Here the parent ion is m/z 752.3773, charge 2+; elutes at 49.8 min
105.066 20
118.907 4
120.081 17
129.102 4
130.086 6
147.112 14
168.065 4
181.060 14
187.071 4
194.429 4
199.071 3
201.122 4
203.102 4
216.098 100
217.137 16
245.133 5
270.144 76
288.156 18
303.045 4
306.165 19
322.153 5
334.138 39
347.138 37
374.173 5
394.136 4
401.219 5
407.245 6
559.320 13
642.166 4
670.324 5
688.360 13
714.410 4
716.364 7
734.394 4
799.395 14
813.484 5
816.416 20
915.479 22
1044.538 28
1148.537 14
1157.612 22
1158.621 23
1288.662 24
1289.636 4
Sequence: SQMIEVQEGQNLK (99%)
Molecular formula: C62H106N18O23S
Calculated monoisotopic mass: 1502.7399 Da
Error: +0.1 ppm
Intensity explained: 57%
Measured neutral mass: 1502.740 Da
Stretches of unproven order: S1-Q2, G9-L12
Annotated peaks: 147.112 -> y1, 559.320 -> y5, 688.360 -> y6, 816.416 -> y7, 915.479 -> y8, 1044.538 -> y9, 1157.612 -> y10, 1288.662 -> y11, 216.098 -> b2, 347.138 -> b3, 129.102 -> y1-H2O, 130.086 -> y1-NH3, 799.395 -> y7-NH3, 199.071 -> b2-NH3, 670.324 -> b6-H2O, 187.071 -> int(EG), 217.137 -> int(MI-CO), 245.133 -> int(MI), 374.173 -> int(MIE), 1158.621 -> y10 isotope

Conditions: The sample was sourced from Homo sapiens. Sample conditions: method: Q Exactive, LC-MS/MS. Peptide fragmentation: HCD.